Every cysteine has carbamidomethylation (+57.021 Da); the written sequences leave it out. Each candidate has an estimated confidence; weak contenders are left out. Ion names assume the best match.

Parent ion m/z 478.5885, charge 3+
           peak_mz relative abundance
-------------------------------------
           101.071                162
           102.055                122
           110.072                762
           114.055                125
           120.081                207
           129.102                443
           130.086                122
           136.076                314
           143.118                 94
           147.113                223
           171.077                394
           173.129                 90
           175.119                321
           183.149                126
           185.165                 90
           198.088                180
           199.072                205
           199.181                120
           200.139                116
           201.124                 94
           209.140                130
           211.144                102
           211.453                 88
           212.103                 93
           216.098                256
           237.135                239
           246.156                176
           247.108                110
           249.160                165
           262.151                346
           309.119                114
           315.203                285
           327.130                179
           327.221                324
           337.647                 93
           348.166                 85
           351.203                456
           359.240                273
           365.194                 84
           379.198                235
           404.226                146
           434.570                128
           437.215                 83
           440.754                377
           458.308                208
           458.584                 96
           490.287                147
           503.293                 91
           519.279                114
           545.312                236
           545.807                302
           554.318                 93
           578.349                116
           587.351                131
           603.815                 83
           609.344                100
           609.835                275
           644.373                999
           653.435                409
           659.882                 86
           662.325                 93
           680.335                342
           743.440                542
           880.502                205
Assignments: 175.119 [y1]; 246.156 [y2]; 359.240 [y3]; 458.308 [y4]; 587.351 [y5]; 644.373 [y6]; 743.440 [y7]; 880.502 [y8]; 440.754 [y8^2+]; 490.287 [y9^2+]; 554.318 [y10^2+]; 199.072 [b2]; 327.130 [b3]; 545.312 [y10-H2O^2+]; 545.807 [y10-NH3^2+]; 609.344 [y11-H2O^2+]; 609.835 [y11-NH3^2+]; 309.119 [b3-H2O]; 337.647 [b6-NH3^2+]; 114.055 [a1]; 171.077 [a2]; 209.140 [int(VH-CO)]; 237.135 [int(VH)]; 365.194 [int(QVH)]; 101.071 [Imm-Q]; 102.055 [Imm-E]; 110.072 [Imm-H]
Best hit: (+26.02)-DGQQVHVGEVLAR
Certainty: likely
Observed mass: 1432.744 Da

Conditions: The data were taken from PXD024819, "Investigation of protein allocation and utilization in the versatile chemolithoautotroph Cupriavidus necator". The analysed material came from Cupriavidus necator H16. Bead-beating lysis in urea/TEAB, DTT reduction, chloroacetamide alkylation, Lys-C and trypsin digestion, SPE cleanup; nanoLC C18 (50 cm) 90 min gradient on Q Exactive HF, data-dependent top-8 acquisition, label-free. The protease used was trypsin. Tandem mass spectra were obtained on Q Exactive HF by means of HCD fragmentation.